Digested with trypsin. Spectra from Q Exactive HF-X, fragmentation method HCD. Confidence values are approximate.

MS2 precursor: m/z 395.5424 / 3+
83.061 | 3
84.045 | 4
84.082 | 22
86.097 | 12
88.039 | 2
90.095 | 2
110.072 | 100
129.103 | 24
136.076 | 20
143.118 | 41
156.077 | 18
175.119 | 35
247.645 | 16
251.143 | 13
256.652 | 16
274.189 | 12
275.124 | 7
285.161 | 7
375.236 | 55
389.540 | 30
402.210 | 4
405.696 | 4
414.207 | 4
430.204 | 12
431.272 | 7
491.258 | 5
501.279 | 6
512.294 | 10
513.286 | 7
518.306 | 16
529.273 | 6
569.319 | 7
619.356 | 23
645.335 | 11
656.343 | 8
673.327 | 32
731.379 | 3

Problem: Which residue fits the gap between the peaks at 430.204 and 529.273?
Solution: It works out to 99.069, which fits valine (V) (residue mass 99.068).

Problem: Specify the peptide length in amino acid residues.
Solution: 11 residues long.

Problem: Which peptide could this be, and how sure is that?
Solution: SGREVSGHTVR
Est. probability: 99%

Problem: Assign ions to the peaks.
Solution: imm. E-H2O (84.045); imm. H (110.072); y1 (175.119); y4-H2O++ (247.645); y4++ (256.652); y2 (274.189); y5++ (285.161); y3 (375.236); parent-H2O+++ (389.540); a4 (402.210); b8++ (405.696); b4 (430.204); a5 (501.279); y4 (512.294); b5 (529.273); y5 (569.319); a7 (645.335); y6 (656.343); b7 (673.327)

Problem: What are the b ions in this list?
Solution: b4, b5, b7 and b8.

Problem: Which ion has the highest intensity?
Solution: The ion imm. H accounts for m/z 110.072: the immonium ion of histidine.